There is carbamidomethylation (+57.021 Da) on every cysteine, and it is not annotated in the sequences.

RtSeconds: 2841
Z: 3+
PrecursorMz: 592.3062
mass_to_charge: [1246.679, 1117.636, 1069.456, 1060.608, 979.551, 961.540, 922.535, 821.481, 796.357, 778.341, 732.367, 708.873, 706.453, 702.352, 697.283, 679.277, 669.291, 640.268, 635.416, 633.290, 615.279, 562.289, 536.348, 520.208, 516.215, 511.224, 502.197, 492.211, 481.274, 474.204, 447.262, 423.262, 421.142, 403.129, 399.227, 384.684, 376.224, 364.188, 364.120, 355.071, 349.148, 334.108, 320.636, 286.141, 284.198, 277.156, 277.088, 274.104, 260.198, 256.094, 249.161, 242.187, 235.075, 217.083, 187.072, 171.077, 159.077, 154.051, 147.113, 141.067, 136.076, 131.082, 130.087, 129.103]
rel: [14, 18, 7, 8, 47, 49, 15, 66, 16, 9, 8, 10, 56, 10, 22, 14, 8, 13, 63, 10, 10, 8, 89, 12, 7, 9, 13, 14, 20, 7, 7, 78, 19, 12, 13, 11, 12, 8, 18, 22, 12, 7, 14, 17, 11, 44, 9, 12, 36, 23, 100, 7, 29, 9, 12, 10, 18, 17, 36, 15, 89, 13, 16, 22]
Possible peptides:
1) LYSM[+15.9949]EGVGTDAVIYLK (near certain)
Mods: oxidation on M4 | Formula: C80H127N17O26S | Protein: [Pyruvate dehydrogenase (acetyl-transferring)] kinase isozyme 3, mitochondrial (PDK3, Q15120) | Location: 344-359 | Taxon: Homo sapiens | Measured neutral mass: 1773.897 Da | Order not fixed by the main ion series: L1-Y2
Marked peaks: 249.16 (a2); 536.35 (y4); 136.08 (Y immonium); 423.26 (y3); 821.48 (y7); 635.42 (y5); 706.45 (y6); 961.54 (y9-H2O); 979.55 (y9); 277.16 (b2); 260.20 (y2); 147.11 (y1); 235.08 (int. SM[+15.9949]); 256.09 (int. GTD-H2O); 697.28 (b6); 129.10 (y1-H2O); 481.27 (y9-H2O²⁺); 421.14 (int. SM[+15.9949]EG); 1117.64 (y11-H2O); 159.08 (int. GT); 364.12 (int. SM[+15.9949]E); 286.14 (int. EGV); 130.09 (y1-NH3); 796.36 (b7); 141.07 (int. GT-H2O); 922.54 (y8); 679.28 (b6-H2O); 1246.68 (y12-H2O); 131.08 (int. GT-CO); 640.27 (b5); 399.23 (int. DAVI); 274.10 (int. GTD); 187.07 (int. EG); 376.22 (int. VIY); 284.20 (int. AVI); 633.29 (b6-CH4SO); 778.34 (b7-H2O); 277.09 (int. M[+15.9949]E); 511.22 (b4); 217.08 (int. TD); 669.29 (a6); 364.19 (b3); 1060.61 (y10-H2O); 447.26 (int. AVIY); 334.11 (int. M[+15.9949]EG); 242.19 (y2-H2O); 1069.46 (b10)

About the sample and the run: The specimen is from Homo sapiens. Cleaved with trypsin. The technique used to fragment the peptides was HCD.